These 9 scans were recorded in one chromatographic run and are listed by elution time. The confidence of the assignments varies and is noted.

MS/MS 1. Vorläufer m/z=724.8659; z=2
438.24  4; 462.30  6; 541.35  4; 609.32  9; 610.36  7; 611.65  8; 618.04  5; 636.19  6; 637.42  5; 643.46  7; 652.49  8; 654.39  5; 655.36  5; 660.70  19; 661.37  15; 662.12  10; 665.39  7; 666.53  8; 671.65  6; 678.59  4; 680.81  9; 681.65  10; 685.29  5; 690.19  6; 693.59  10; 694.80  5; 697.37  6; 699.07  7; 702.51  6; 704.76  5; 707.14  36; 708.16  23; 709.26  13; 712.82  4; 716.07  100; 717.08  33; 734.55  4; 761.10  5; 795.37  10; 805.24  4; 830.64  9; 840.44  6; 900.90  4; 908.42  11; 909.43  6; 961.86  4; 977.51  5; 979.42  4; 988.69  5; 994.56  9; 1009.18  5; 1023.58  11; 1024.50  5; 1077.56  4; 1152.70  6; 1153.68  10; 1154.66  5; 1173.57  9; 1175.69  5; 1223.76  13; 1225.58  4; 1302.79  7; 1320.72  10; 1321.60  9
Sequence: KPAEDISVFGEEK
Reliability: secure, 99%
Matched peaks: 462.30 -> y4, 609.32 -> y5, 795.37 -> y7, 908.42 -> y8, 1023.58 -> y9, 1152.70 -> y10, 1223.76 -> y11, 1320.72 -> y12, 660.70 -> y12²⁺, 541.35 -> b5, 654.39 -> b6, 840.44 -> b8, 1173.57 -> b11, 716.07 -> precursor-H2O²⁺, 909.43 -> y8 M+1, 1024.50 -> y9 M+1, 1321.60 -> y12 M+1

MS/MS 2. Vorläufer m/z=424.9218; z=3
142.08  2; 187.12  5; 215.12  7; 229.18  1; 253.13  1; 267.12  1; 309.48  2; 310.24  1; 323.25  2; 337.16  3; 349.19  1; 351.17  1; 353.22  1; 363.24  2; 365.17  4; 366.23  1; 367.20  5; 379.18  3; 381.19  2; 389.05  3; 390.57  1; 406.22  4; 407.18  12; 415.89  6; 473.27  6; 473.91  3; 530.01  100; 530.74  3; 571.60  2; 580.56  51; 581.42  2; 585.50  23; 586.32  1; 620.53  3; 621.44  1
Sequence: ITLDLVSLKDR
Reliability: probable, 85%
Matched peaks: 415.89 -> y7²⁺, 473.27 -> y8²⁺, 530.01 -> y9²⁺, 580.56 -> y10²⁺, 215.12 -> b2, 187.12 -> a2, 407.18 -> y7-H2O²⁺ or y7-NH3²⁺

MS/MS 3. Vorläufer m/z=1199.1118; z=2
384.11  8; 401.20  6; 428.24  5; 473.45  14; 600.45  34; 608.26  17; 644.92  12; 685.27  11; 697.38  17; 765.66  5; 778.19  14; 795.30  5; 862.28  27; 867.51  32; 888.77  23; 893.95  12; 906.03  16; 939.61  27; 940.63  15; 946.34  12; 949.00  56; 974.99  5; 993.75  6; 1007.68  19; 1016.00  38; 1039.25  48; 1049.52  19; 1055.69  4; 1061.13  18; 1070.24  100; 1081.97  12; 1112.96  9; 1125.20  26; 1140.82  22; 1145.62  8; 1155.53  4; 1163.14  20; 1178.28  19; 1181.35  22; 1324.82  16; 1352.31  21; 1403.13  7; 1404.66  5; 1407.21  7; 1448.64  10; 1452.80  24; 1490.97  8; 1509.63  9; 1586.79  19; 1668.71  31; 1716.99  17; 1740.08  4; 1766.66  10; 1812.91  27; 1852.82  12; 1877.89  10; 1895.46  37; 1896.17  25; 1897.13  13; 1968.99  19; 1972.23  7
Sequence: none found

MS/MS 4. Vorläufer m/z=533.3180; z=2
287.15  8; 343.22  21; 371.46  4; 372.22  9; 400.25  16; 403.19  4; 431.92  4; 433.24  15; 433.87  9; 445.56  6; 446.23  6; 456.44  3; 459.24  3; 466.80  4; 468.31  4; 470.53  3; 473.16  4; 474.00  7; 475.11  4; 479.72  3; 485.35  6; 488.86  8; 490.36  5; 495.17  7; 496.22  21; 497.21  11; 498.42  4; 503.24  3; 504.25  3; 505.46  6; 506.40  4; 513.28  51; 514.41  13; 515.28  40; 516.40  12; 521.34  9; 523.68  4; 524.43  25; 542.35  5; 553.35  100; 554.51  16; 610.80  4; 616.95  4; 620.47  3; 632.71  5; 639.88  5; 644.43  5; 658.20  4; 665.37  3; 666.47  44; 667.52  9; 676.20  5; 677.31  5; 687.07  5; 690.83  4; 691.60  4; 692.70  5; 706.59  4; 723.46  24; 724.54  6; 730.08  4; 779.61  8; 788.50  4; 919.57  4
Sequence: DGNLIPIPVK
Reliability: probable, 95%
Matched peaks: 343.22 -> y3, 456.44 -> y4, 553.35 -> y5, 666.47 -> y6, 779.61 -> y7, 287.15 -> b3, 400.25 -> b4, 513.28 -> b5, 723.46 -> b7, 919.57 -> b9, 496.22 -> b5-NH3, 372.22 -> a4, 485.35 -> a5, 524.43 -> precursor-H2O²⁺, 514.41 -> b5 M+1, 554.51 -> y5 M+1, 667.52 -> y6 M+1, 724.54 -> b7 M+1

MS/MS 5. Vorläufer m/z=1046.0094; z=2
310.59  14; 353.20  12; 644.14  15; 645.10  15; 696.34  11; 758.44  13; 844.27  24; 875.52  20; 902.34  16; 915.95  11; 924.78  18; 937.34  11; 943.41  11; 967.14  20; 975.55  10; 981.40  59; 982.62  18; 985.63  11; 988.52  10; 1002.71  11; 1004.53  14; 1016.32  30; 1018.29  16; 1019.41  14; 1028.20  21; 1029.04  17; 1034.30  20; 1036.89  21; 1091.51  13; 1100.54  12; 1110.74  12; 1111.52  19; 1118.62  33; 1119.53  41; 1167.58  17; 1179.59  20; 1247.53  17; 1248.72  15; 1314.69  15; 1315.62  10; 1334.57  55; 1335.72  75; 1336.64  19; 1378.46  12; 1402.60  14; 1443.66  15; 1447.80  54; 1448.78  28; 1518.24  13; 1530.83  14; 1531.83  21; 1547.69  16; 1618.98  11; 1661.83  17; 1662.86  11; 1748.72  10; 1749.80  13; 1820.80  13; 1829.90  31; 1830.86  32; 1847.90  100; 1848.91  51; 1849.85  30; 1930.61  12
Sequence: ASEVSAVLSEHGFSEMSVPK
Reliability: secure, 99%
Matched peaks: 981.40 -> y9, 1118.62 -> y10, 1247.53 -> y11, 1334.57 -> y12, 1447.80 -> y13, 967.14 -> y18²⁺, 644.14 -> b7, 1110.74 -> b11, 1167.58 -> b12, 1314.69 -> b13, 1530.83 -> b15, 1661.83 -> b16, 1748.72 -> b17, 1847.90 -> b18, 1100.54 -> y10-H2O, 1829.90 -> b18-H2O, 844.27 -> b9 or y16-H2O²⁺, 924.78 -> y8 or b18²⁺, 1036.89 -> precursor-H2O²⁺, 1248.72 -> y11 M+1, 1315.62 -> b13 M+1, 1448.78 -> y13 M+1, 1662.86 -> b16 M+1, 1749.80 -> b17 M+1, 1830.86 -> b18-H2O M+1, 1848.91 -> b18 M+1

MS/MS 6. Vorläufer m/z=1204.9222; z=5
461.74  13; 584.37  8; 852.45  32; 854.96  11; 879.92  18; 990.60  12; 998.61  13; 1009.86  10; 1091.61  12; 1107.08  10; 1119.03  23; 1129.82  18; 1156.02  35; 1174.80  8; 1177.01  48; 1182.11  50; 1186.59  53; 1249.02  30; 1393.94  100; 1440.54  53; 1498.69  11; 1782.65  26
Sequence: unknown

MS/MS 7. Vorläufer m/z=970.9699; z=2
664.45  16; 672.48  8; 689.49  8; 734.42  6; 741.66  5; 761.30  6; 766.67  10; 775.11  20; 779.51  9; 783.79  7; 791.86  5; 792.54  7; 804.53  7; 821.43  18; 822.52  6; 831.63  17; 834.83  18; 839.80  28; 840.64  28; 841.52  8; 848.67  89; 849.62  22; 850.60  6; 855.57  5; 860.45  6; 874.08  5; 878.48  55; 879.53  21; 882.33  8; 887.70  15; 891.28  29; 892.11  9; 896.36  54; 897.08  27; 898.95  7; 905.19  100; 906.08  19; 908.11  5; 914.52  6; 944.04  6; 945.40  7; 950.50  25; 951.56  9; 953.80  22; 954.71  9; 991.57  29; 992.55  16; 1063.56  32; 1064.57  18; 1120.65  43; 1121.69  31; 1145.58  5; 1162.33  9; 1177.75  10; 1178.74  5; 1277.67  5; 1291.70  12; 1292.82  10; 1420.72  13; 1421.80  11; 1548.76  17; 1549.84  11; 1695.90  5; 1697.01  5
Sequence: unknown

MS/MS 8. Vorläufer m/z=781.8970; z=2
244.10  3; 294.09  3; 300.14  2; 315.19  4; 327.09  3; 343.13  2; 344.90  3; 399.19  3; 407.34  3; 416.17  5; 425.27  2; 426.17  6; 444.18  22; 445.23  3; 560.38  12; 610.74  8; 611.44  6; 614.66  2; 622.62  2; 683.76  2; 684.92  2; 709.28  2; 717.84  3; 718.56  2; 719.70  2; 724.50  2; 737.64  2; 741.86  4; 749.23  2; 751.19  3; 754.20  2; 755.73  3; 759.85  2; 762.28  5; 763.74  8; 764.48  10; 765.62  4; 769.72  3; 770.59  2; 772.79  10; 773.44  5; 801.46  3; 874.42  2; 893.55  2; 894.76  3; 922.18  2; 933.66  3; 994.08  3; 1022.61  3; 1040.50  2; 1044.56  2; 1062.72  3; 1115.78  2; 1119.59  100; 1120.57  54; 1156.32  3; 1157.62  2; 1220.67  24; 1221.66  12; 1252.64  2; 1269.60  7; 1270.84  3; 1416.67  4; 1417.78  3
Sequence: GADVTPEMNQLLFK
Reliability: secure, 99%
Matched peaks: 294.09 -> y2, 407.34 -> y3, 893.55 -> y7, 1022.61 -> y8, 1119.59 -> y9, 560.38 -> y9²⁺, 1220.67 -> y10, 610.74 -> y10²⁺, 717.84 -> y12²⁺, 244.10 -> b3, 343.13 -> b4, 444.18 -> b5, 801.46 -> b8, 1269.60 -> b12, 426.17 -> b5-H2O, 1252.64 -> b12-NH3, 315.19 -> a4, 416.17 -> a5, 772.79 -> precursor-H2O²⁺, 445.23 -> b5 M+1, 1120.57 -> y9 M+1, 1221.66 -> y10 M+1

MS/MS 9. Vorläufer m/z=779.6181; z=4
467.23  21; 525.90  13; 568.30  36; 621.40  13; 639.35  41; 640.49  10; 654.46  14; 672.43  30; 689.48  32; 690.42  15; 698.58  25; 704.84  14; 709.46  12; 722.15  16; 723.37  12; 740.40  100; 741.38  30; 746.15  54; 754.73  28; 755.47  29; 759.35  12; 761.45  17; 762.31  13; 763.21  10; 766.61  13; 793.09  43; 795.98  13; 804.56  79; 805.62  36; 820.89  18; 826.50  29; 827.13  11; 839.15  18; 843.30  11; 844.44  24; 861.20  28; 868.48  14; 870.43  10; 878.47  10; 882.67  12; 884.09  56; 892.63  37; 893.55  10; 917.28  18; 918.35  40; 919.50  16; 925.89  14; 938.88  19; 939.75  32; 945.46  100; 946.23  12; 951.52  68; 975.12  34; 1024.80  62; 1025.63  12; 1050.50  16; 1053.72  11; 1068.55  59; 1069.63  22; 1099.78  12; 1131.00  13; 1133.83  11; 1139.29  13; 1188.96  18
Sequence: TYPESQVLSEMDNLLNNVGGDVTATYER
Reliability: probable, 90%
Matched peaks: 467.23 -> y3, 568.30 -> y4, 639.35 -> y5, 740.40 -> y6, 1068.55 -> y10, 868.48 -> y16²⁺, 925.89 -> y17²⁺, 1099.78 -> y20²⁺, 804.56 -> b14²⁺, 861.20 -> b15²⁺, 975.12 -> b17²⁺, 1024.80 -> b18²⁺, 1139.29 -> b21²⁺, 1050.50 -> y10-H2O, 918.35 -> b16²⁺ or b8, 640.49 -> y5 M+1, 741.38 -> y6 M+1, 1069.63 -> y10 M+1

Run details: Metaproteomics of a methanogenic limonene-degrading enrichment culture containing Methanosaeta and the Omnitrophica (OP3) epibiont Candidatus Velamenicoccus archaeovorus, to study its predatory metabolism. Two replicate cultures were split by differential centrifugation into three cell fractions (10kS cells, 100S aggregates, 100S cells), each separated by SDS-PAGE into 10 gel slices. Sample conditions: run type: fraction series; organism: Methanosaeta and Candidatus Velamenicoccus archaeovorus (enrichment culture); material: cells; medium: methanogenic medium with limonene as carbon source; fraction: gel slice 01. Protease used: trypsin. Instrument and fragmentation method: LTQ Orbitrap Velos, CID. MS2 resolution: low (0.5 m/z tolerance).